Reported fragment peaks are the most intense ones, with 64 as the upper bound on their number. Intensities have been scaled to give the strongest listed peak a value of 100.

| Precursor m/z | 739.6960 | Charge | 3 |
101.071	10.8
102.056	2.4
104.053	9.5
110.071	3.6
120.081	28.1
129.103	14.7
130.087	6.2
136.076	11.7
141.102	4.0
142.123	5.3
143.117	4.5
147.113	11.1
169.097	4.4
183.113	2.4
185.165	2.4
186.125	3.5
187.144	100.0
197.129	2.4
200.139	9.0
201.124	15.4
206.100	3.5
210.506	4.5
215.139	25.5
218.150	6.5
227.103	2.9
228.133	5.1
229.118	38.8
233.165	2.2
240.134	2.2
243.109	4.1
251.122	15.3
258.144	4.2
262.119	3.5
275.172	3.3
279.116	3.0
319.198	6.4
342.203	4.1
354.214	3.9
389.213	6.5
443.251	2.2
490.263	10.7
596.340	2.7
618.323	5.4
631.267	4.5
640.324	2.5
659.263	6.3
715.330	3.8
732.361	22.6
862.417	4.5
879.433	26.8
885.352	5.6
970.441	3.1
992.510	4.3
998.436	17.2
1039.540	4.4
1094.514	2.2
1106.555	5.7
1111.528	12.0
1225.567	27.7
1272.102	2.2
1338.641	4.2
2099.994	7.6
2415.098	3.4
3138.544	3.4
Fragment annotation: 147.113 = y1 +K, 275.172 = y2 +Q, 389.213 = y3 +N, 490.263 = y4 +T, 618.323 = y5 +Q, 732.361 = y6 +N, 879.433 = y7 +F, 992.510 = y8 +I, 1106.555 = y9 +N, 279.116 = b2 +MF, 659.263 = b5 +QDH, 885.352 = b7 +PE, 998.436 = b8 +L, 1111.528 = b9 +L, 1225.567 = b10 +N, 1338.641 = b11 +I, 129.103 = y1-H2O, 130.087 = y1-NH3, 258.144 = y2-NH3, 715.330 = y6-NH3, 862.417 = y7-NH3, 1094.514 = b9-NH3, 251.122 = a2, 631.267 = a5, 970.441 = a8, 200.139 = internal LN-CO, 227.103 = internal PE, 228.133 = internal LN, 243.109 = internal NQ, 262.119 = internal FN, 101.071 = imm(Q), 102.056 = imm(E), 104.053 = imm(M), 110.071 = imm(H), 120.081 = imm(F)
Leading candidate: MFQDHPELLNIFNQTNQK, very high
Mass error: -1.0 ppm; Intensity explained: 52%; Species: Bacillus subtilis; Precursor neutral mass: 2216.066 Da

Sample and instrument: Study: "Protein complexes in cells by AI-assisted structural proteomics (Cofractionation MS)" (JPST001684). Derived from Bacillus subtilis subsp. subtilis str. 168. Experimental condition: strain: 168. The digest was prepared with trypsin. Instrument | Q Exactive.